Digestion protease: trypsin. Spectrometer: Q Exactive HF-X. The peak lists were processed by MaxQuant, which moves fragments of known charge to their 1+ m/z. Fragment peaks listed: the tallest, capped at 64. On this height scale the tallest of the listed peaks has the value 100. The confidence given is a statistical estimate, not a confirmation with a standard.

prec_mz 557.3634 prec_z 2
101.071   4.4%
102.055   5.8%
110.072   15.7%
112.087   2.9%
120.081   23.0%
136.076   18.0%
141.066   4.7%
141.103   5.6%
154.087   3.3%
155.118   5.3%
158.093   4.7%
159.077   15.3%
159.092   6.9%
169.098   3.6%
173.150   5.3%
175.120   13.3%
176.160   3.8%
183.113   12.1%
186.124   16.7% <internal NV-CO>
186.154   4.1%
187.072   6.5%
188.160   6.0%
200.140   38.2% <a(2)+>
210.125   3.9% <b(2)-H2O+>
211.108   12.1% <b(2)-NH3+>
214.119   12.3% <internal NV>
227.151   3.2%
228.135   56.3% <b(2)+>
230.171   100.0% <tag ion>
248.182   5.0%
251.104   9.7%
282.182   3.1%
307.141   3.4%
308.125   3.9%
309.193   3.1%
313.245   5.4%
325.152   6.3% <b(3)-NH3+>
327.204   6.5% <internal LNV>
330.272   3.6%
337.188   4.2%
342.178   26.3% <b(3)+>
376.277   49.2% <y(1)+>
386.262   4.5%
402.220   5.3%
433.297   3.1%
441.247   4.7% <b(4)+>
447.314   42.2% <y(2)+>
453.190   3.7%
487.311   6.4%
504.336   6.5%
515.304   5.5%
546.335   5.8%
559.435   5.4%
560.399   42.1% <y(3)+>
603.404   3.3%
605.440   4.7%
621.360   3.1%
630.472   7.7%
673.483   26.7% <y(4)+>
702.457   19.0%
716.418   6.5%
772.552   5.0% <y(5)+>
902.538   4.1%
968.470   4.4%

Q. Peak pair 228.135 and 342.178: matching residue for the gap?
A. The spacing comes out at 114.043. That corresponds to asparagine (N), residue mass 114.043.

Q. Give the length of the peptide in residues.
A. Residue count: 8.

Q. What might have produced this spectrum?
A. NLNVILAK(+229.16)
Match probability: 99%
Next best: -

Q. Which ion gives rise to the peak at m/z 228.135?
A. m/z 228.135: b(2)+, the first 2 residues (NL), charge 1+.